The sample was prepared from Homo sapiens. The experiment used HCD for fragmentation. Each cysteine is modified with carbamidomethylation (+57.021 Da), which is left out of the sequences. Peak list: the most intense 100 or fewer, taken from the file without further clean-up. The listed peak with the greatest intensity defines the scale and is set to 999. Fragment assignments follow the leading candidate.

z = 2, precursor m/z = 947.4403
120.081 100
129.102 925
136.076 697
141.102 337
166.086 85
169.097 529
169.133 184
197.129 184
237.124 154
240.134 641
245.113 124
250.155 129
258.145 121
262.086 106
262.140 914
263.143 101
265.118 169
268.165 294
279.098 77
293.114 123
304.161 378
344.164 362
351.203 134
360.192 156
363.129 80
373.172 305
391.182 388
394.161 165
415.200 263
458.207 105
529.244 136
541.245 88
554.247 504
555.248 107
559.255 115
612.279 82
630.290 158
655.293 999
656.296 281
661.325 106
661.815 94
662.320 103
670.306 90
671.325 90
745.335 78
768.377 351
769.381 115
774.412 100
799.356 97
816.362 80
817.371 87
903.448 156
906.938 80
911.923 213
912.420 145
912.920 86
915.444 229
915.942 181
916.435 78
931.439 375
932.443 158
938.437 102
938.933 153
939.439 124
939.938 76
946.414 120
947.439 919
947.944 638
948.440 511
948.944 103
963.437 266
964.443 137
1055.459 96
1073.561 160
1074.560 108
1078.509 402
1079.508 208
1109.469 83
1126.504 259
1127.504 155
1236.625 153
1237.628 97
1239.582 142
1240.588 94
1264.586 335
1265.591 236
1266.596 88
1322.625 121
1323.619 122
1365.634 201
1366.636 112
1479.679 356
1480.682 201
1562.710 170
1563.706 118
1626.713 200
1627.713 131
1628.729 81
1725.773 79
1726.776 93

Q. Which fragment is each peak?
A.
262.140 → y2
391.182 → y3
554.247 → y4
655.293 → y5
768.377 → y6
931.439 → y7
1078.509 → y8
1264.586 → y9
1365.634 → y10
1479.679 → y11
1626.713 → y12
1725.773 → y13
911.923 → y14 2+
169.097 → b2
268.165 → b3
415.200 → b4
529.244 → b5
630.290 → b6
816.362 → b7
963.437 → b8
1126.504 → b9
1239.582 → b10
245.113 → y2-NH3
373.172 → y3-H2O
1562.710 → y12-CH4SO
250.155 → b3-H2O
351.203 → b4-CH4SO
612.279 → b6-H2O
1109.469 → b9-NH3
1322.625 → b11-H2O
141.102 → a2
915.444 → precursor-CH4SO 2+
938.437 → precursor-H2O 2+
938.933 → precursor-NH3 2+
947.439 → precursor 2+
169.133 → int PV-CO
197.129 → int PV
237.124 → int TY-CO
240.134 → int EK-H2O
258.145 → int EK
262.086 → int M(+15.99)N
265.118 → int TY
293.114 → int YE
344.164 → int PVM(+15.99)
394.161 → int TYE
458.207 → int PVM(+15.99)N
559.255 → int PVM(+15.99)NT
745.335 → int PVM(+15.99)NTW
120.081 → immonium F
136.076 → immonium Y
263.143 → y2 M+1
555.248 → y4 M+1
656.296 → y5 M+1
769.381 → y6 M+1
912.420 → y14 2+ M+1
912.920 → y14 2+ M+2
915.942 → precursor-CH4SO 2+ M+1
932.443 → y7 M+1
939.439 → precursor-NH3 2+ M+1
939.938 → precursor-NH3 2+ M+2
947.944 → precursor 2+ M+1
948.440 → precursor 2+ M+2
948.944 → precursor 2+ M+3
964.443 → b8 M+1
1079.508 → y8 M+1
1127.504 → b9 M+1
1240.588 → b10 M+1
1265.591 → y9 M+1
1266.596 → y9 M+2
1323.619 → b11-H2O M+1
1366.636 → y10 M+1
1480.682 → y11 M+1
1563.706 → y12-CH4SO M+1
1627.713 → y12 M+1
1628.729 → y12 M+2
1726.776 → y13 M+1

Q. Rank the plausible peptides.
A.
1) APVM(+15.99)NTWFYITYEKD (prob. 99%)